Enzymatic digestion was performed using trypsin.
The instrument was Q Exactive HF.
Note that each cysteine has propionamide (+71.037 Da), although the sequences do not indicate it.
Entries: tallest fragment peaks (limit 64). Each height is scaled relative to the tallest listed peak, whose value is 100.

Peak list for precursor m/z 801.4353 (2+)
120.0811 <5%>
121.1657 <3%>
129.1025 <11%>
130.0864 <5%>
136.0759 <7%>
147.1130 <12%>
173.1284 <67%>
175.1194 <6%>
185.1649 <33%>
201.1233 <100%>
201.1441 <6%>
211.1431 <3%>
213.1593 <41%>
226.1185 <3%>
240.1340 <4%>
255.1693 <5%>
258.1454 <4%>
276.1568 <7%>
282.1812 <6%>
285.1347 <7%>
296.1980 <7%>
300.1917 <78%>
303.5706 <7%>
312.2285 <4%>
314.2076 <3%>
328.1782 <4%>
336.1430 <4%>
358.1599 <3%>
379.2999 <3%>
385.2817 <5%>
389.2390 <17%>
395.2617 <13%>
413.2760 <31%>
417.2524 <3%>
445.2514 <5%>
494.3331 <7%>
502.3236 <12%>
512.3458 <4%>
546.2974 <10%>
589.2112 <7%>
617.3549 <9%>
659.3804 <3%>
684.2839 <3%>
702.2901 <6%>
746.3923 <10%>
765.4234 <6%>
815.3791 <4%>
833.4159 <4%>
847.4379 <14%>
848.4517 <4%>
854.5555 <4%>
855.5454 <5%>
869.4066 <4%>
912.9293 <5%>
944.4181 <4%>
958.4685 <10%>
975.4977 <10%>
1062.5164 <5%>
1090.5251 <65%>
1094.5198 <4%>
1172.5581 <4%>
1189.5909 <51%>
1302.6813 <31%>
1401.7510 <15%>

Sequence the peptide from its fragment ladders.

The precursor has m/z 801.4353 and charge 2+, which gives a neutral mass of 1600.856 Da.

y ladder, read from the C-terminal end, beginning with water plus a proton (19.018):
y1 147.1130: +128.0952 = K
y2 276.1568: +129.0438 = E
y3 389.2390: +113.0822 = L/I
y4 502.3236: +113.0846 = L/I
y5 617.3549: +115.0313 = D
y6 746.3923: +129.0374 = E
y7 847.4379: +101.0456 = T
y8 975.4977: +128.0598 = Q
y9 1090.5251: +115.0274 = D
y10 1189.5909: +99.0658 = V
y11 1302.6813: +113.0904 = L/I
y12 1401.7510: +99.0697 = V
The whole peptide (MH+) lies 200.11 above the last y ion, matching perhaps L/I + S, or T + V (order unknown)

b-ion ladder, read starting at the N-terminus, from a single proton (1.007):
b2 201.1233: +200.1160 = perhaps L/I + S, or T + V (order unknown)
b3 300.1917: +99.0684 = V
b4 413.2760: +113.0843 = L/I
b5 512.3458: +99.0698 = V

Partial sequence: [200.1160]VLVDQTEDLLEK. Read L as L or I.

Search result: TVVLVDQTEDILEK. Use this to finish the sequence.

200.1160 Da is TV, whose residues add up to 200.116.
The peptide's calculated mass is 1600.856 Da.

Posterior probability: 0.99
Fragment annotation: 147.11 = y1, 276.16 = y2, 389.24 = y3, 502.32 = y4, 617.35 = y5, 746.39 = y6, 847.44 = y7, 975.50 = y8, 1090.53 = y9, 1189.59 = y10, 1302.68 = y11, 1401.75 = y12, 201.12 = b2, 300.19 = b3, 413.28 = b4, 512.35 = b5, 129.10 = y1-H2O, 130.09 = y1-NH3, 258.15 = y2-H2O, 958.47 = y8-NH3, 1172.56 = y10-NH3, 282.18 = b3-H2O, 395.26 = b4-H2O, 494.33 = b5-H2O, 173.13 = a2, 385.28 = a4, 185.16 = VL-CO internal, 213.16 = VL internal, 312.23 = VVL internal, 358.16 = EDI internal